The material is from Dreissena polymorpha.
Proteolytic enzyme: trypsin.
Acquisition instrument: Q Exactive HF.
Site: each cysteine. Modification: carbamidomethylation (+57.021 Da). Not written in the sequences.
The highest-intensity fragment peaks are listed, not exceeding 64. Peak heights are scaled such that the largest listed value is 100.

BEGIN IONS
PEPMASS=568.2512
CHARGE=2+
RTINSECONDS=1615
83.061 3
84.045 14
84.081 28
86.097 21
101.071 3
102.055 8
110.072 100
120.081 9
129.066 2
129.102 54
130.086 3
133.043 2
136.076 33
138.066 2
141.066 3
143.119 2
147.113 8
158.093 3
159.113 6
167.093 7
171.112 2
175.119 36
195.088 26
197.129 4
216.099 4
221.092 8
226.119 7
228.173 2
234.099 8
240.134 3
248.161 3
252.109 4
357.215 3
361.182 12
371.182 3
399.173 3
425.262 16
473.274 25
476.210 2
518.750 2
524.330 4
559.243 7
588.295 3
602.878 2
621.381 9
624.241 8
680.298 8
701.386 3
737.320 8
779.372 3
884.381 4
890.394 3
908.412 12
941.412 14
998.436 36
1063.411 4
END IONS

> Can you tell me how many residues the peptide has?
Residue count: 10.

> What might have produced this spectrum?
HGGFLSCSDR 0.99

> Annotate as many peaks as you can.
immonium L/I (86.097) | immonium H (110.072) | immonium F (120.081) | immonium C(cam) (133.043) | y1-17 (158.093) | a2 (167.093) | y1 (175.119) | b2 (195.088) | b3-18 (234.099) | b3 (252.109) | a4 (371.182) | b4 (399.173) | p-18^2 (559.243) | y5 (624.241) | y6 (737.320) | y7 (884.381) | y8 (941.412) | y9 (998.436)